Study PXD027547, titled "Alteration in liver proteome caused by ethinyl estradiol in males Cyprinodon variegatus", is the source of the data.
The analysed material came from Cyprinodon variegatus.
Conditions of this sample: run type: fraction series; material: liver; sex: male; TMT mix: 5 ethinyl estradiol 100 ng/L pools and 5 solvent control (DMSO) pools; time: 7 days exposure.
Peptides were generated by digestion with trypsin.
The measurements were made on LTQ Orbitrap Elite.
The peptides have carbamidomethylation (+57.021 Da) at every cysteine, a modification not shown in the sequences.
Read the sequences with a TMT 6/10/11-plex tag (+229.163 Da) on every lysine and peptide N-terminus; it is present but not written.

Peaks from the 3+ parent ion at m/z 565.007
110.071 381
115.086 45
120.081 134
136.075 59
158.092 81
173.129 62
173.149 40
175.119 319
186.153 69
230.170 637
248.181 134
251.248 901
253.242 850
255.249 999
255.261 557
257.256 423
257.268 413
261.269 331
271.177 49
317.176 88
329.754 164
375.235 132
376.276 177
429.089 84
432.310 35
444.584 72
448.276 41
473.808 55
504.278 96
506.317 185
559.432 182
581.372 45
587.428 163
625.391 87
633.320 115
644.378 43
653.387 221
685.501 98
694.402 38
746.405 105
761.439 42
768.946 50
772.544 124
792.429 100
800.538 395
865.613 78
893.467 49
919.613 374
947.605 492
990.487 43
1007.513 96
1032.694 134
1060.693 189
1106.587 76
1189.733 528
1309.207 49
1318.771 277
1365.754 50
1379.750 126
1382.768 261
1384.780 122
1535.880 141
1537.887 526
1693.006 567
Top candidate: KVNFLEESLR
P(correct): 0.99
Backbone bonds with an ion: 8 of 9
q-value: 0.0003
Protein: Motile sperm domain containing 2 (A0A3Q2EAX3)
Position in protein: 296-305
Precursor neutral mass: 1691.999 Da
Residues the ladder does not order: S8-L9
Identified fragments:
120.081 Imm-F
158.092 y1-NH3
175.119 y1
230.170 intact tag
271.177 y2-NH3
375.235 y3
504.278 y4
559.432 a1
587.428 b1
633.320 y5
694.402 b8-H2O^2
746.405 y6
772.544 a3
800.538 b3
893.467 y7
919.613 a4
947.605 b4
990.487 y8-NH3
1007.513 y8
1032.694 a5
1060.693 b5
1106.587 y9
1189.733 b6
1318.771 b7
1693.006 p